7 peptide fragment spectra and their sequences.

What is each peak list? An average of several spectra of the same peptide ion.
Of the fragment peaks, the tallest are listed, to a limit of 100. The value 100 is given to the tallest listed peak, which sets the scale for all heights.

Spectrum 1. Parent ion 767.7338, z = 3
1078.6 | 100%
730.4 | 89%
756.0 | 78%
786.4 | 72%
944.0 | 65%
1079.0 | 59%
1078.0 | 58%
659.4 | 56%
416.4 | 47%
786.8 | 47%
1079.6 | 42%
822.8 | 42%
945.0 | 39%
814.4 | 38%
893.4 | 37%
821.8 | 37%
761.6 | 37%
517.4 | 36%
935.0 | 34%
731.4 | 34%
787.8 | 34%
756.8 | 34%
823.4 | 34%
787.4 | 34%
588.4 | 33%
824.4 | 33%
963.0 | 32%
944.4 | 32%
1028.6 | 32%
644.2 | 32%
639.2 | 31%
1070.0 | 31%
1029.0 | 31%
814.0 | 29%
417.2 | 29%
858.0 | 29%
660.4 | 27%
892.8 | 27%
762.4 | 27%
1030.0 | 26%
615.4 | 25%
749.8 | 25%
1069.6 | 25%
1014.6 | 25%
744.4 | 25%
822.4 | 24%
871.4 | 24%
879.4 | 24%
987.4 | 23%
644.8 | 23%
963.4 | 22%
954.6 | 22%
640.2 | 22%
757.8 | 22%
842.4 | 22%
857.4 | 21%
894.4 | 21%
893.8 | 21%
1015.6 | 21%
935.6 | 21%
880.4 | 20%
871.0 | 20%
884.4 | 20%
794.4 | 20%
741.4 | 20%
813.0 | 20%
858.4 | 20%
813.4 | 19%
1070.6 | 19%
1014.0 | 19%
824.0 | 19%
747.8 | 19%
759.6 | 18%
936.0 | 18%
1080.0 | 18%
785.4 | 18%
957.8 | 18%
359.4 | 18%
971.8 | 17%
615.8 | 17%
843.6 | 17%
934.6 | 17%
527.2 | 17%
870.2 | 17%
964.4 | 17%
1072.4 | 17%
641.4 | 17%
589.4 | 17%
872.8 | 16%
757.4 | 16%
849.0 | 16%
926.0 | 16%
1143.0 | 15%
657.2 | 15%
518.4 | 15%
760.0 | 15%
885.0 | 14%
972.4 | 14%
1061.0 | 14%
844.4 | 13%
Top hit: EQASQLGGAVMSGAGNIAAATGLVK (0.99)
Fragment annotation: y(3) = 359.4, y(4) = 416.4, y(5) = 517.4, y(6) = 588.4, y(7) = 659.4, y(10) = 957.8, y(11) = 1014.6, y(14)^2 = 615.4, y(18)^2 = 794.4, y(19)^2 = 822.8, y(22)^2 = 987.4, b(9) = 842.4, b(11) = 1072.4, b(14)^2 = 644.2, b(17)^2 = 786.4, b(18)^2 = 821.8, b(19)^2 = 857.4, b(20)^2 = 893.4, b(23)^2 = 1028.6, b(24)^2 = 1078.0, y(8) or y(16)^2 = 730.4, y(5) isotope = 518.4, y(6) isotope = 589.4, y(7) isotope = 660.4, y(11) isotope = 1015.6

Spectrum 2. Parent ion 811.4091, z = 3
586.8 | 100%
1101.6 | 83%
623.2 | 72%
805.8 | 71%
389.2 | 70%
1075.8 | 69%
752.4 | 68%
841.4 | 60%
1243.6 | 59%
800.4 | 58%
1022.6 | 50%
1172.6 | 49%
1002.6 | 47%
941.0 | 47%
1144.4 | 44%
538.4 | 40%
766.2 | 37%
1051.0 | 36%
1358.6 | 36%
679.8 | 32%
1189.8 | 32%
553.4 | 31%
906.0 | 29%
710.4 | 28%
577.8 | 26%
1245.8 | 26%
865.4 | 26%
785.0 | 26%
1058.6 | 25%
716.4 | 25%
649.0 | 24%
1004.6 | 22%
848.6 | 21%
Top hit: MQGSLEDQIVAANPLLEAYGNAK (0.90)
Fragment annotation: y(4) = 389.2, y(6) = 623.2, y(7) = 752.4, y(8) = 865.4, y(10) = 1075.8, y(10)^2 = 538.4, y(11) = 1189.8, b(9) = 1002.6, b(10) = 1101.6, b(11) = 1172.6, b(11)^2 = 586.8, b(12) = 1243.6, b(13)^2 = 679.8, b(16)^2 = 841.4, b(18)^2 = 941.0, b(19)^2 = 1022.6, b(20)^2 = 1051.0, y(8)-NH3 = 848.6, b(11)-H2O^2 = 577.8, y(20)^2 or y(10)-NH3 = 1058.6, prec-H2O^3 = 805.8

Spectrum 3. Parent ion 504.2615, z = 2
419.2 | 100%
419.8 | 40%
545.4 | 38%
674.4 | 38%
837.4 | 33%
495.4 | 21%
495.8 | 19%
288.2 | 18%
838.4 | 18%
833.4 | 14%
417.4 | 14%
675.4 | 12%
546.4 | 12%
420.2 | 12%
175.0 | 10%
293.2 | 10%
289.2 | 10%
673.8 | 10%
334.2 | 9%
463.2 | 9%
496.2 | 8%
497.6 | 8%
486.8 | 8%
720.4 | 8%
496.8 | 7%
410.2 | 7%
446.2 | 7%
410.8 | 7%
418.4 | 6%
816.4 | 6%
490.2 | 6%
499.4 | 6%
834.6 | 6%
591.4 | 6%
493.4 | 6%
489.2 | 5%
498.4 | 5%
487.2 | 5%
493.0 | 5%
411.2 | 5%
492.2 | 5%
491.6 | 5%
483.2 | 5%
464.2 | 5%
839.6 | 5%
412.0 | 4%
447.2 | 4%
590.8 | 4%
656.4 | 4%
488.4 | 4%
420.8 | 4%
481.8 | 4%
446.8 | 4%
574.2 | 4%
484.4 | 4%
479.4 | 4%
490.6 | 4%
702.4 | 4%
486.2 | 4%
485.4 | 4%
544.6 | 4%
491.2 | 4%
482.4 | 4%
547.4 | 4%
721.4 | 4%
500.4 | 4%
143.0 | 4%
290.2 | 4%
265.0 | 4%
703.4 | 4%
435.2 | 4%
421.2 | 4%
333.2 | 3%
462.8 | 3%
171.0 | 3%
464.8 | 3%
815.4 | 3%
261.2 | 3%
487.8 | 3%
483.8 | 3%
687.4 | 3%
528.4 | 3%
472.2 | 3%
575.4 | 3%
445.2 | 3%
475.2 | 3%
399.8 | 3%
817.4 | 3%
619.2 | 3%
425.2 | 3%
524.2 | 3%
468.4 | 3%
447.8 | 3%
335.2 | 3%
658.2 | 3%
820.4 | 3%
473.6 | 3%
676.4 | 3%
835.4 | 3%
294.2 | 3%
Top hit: GLYEQEIR (0.99)
Fragment annotation: y(1) = 175.0, y(2) = 288.2, y(3) = 417.4, y(4) = 545.4, y(5) = 674.4, y(6) = 837.4, y(6)^2 = 419.2, b(3) = 334.2, b(4) = 463.2, b(6) = 720.4, b(7) = 833.4, y(6)-NH3 = 820.4, b(4)-H2O = 445.2, b(6)-H2O = 702.4, b(7)-H2O = 815.4, b(7)-NH3 = 816.4, prec-H2O^2 = 495.4, y(4) isotope = 546.4, y(5) isotope = 675.4, b(6) isotope = 721.4, b(7)-NH3 isotope = 817.4, b(7) isotope = 834.6, y(6) isotope = 838.4

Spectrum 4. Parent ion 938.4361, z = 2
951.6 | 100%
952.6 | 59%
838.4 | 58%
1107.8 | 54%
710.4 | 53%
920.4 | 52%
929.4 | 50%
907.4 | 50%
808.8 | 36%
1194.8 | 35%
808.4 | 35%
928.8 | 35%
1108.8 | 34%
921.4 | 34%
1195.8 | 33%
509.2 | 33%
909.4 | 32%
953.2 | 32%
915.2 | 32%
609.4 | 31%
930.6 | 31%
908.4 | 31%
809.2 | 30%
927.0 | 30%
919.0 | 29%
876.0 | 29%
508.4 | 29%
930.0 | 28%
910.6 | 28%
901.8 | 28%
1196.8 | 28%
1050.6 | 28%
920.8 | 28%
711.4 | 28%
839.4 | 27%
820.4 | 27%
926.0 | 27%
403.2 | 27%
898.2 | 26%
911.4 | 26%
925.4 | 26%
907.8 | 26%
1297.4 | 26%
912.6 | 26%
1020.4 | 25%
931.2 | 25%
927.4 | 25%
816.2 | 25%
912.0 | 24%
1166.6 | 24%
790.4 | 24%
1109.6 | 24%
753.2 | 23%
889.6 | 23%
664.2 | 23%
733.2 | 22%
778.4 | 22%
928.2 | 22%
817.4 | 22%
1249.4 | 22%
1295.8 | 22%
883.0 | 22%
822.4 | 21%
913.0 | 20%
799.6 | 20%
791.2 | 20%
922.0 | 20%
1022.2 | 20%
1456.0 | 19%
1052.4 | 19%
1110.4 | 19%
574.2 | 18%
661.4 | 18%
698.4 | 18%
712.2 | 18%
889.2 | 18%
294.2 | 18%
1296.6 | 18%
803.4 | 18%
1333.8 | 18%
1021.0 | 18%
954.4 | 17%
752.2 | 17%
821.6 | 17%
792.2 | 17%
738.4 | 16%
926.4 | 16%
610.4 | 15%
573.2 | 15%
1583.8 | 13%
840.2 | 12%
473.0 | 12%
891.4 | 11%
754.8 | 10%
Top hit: EMC[+57.0215]C[+57.0215]TSGVLQTTTLFK (0.99)
Fragment annotation: y(2) = 294.2, y(4) = 508.4, y(5) = 609.4, y(6) = 710.4, y(7) = 838.4, y(8) = 951.6, y(9) = 1050.6, y(10) = 1107.8, y(11) = 1194.8, y(12) = 1295.8, y(14)^2 = 808.8, b(8) = 925.4, b(10) = 1166.6, y(7)-H2O = 820.4, b(3)-H2O = 403.2, b(5)-H2O = 664.2, b(8)-H2O = 907.4, b(9)-H2O = 1020.4, prec-H2O^2 = 929.4, y(5) isotope = 610.4, y(6) isotope = 711.4, y(7)-H2O isotope = 821.6, y(7) isotope = 839.4, y(8) isotope = 952.6, y(10) isotope = 1108.8, y(11) isotope = 1195.8

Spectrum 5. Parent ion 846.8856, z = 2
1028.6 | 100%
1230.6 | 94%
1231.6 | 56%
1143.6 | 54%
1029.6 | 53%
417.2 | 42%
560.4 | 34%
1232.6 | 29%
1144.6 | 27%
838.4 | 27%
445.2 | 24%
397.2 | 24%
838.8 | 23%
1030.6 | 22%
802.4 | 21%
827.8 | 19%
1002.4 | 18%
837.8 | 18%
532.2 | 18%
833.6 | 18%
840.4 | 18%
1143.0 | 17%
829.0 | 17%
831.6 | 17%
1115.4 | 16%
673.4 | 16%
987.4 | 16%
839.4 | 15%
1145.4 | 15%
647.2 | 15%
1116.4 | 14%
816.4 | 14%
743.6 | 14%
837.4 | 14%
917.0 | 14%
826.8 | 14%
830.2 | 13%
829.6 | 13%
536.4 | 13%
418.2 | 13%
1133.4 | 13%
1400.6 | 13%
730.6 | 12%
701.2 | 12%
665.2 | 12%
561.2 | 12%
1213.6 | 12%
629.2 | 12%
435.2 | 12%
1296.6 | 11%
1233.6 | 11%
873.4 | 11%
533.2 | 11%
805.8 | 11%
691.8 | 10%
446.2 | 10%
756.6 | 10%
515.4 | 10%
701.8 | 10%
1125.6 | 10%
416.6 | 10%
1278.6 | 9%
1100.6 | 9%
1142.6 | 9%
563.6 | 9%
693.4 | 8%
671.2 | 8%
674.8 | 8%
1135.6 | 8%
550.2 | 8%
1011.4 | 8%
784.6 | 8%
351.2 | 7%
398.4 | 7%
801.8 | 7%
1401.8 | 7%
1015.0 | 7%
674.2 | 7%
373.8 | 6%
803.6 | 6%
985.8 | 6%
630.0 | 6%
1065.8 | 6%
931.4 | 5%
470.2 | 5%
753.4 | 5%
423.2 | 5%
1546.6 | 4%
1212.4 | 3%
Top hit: EYGISDPEEIYSYK (0.99)
Fragment annotation: y(3) = 397.2, y(4) = 560.4, y(5) = 673.4, y(6) = 802.4, y(7) = 931.4, y(8) = 1028.6, y(9) = 1143.6, y(10) = 1230.6, y(12) = 1400.6, b(5) = 550.2, b(6) = 665.2, b(10) = 1133.4, b(11) = 1296.6, y(6)-H2O = 784.6, y(8)-NH3 = 1011.4, y(9)-H2O = 1125.6, y(10)-H2O = 1212.4, y(10)-NH3 = 1213.6, b(4)-H2O = 445.2, b(5)-H2O = 532.2, b(6)-H2O = 647.2, b(8)-H2O = 873.4, b(9)-H2O = 1002.4, b(10)-H2O = 1115.4, b(11)-H2O = 1278.6, a(4) = 435.2, prec-H2O^2 = 837.8, y(3) isotope = 398.4, y(6) isotope = 803.6, y(8) isotope = 1029.6, y(9) isotope = 1144.6, y(10) isotope = 1231.6

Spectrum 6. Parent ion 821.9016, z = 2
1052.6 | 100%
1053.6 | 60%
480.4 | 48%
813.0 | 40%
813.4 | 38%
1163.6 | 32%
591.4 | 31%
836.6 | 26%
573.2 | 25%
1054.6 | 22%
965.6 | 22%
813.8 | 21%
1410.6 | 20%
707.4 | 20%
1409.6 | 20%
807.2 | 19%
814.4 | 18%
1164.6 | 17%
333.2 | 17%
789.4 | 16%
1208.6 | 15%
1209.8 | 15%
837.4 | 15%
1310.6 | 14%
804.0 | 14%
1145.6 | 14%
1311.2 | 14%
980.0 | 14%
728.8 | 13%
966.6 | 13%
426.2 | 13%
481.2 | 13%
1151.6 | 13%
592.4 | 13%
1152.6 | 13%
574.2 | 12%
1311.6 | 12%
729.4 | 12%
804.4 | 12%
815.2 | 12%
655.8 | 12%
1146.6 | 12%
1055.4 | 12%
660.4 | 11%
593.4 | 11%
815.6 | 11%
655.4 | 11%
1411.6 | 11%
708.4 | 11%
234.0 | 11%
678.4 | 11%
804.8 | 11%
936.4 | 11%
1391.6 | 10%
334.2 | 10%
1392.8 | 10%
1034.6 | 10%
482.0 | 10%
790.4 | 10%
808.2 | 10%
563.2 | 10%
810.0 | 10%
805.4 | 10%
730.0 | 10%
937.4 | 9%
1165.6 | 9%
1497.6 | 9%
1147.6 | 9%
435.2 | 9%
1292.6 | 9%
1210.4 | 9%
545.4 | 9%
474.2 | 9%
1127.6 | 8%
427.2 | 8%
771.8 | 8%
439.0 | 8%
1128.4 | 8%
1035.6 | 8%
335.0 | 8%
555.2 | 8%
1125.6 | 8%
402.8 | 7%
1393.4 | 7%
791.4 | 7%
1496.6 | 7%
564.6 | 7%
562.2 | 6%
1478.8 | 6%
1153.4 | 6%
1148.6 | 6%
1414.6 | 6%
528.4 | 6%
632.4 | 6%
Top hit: ADFTGVSEENIFVSK (0.99)
Fragment annotation: y(2) = 234.0, y(3) = 333.2, y(4) = 480.4, y(6) = 707.4, y(7) = 836.6, y(8) = 965.6, y(9) = 1052.6, y(10) = 1151.6, y(11) = 1208.6, y(12)^2 = 655.4, b(4) = 435.2, b(6) = 591.4, b(7) = 678.4, b(8) = 807.2, b(9) = 936.4, b(11) = 1163.6, b(12) = 1310.6, b(13) = 1409.6, b(14) = 1496.6, y(9)-H2O = 1034.6, b(5)-H2O = 474.2, b(6)-H2O = 573.2, b(7)-H2O = 660.4, b(8)-H2O = 789.4, b(11)-H2O = 1145.6, b(13)-H2O = 1391.6, b(14)-H2O = 1478.8, b(12)-H2O or y(12)-NH3 = 1292.6, prec-H2O^2 = 813.0, y(4) isotope = 481.2, b(6)-H2O isotope = 574.2, b(6) isotope = 592.4, y(6) isotope = 708.4, b(8)-H2O isotope = 790.4, b(8) isotope = 808.2, y(7) isotope = 837.4, y(8) isotope = 966.6, y(9)-H2O isotope = 1035.6, y(9) isotope = 1053.6, b(11)-H2O isotope = 1146.6, b(11) isotope = 1164.6, b(13) isotope = 1410.6

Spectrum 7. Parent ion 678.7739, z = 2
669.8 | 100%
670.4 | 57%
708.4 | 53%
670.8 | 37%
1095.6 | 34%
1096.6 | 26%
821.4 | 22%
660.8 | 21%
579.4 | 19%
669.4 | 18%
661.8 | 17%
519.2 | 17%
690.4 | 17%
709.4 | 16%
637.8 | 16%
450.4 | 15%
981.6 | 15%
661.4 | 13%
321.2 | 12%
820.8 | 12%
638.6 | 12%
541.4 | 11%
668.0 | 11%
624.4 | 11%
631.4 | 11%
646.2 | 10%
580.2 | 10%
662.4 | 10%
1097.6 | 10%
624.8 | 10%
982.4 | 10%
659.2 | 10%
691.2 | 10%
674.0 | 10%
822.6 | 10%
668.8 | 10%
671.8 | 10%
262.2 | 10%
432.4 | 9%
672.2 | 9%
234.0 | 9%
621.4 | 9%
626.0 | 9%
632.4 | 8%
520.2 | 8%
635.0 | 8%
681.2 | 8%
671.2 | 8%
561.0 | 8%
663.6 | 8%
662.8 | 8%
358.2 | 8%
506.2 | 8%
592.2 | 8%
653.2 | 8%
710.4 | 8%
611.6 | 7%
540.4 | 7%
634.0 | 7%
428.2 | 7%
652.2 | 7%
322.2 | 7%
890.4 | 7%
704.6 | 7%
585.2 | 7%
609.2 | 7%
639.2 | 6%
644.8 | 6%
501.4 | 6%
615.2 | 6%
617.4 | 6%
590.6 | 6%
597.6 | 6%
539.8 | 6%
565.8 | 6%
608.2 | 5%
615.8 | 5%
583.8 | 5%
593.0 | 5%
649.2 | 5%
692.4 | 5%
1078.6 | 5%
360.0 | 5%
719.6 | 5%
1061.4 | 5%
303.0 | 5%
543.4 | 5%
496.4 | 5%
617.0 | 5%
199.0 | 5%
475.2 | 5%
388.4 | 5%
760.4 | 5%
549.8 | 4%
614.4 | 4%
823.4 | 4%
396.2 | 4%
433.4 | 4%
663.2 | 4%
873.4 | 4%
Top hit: C[+57.0215]TNC[+57.0215]IEEESSK (0.99)
Fragment annotation: y(3) = 321.2, y(4) = 450.4, y(5) = 579.4, y(6) = 708.4, y(7) = 821.4, y(8) = 981.6, y(9) = 1095.6, b(2) = 262.2, y(4)-H2O = 432.4, y(6)-H2O = 690.4, y(9)-NH3 = 1078.6, b(3)-H2O = 358.2, b(4)-NH3 = 519.2, b(5)-H2O = 631.4, b(6)-H2O = 760.4, b(7)-NH3 = 890.4, prec-H2O^2 = 669.8, y(6) isotope = 709.4, y(7) isotope = 822.6, y(8) isotope = 982.4, y(9) isotope = 1096.6

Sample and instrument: The biological material was derived from Danio rerio. MS2 fragmentation method: CID. MS2 resolution: low (0.5 m/z tolerance).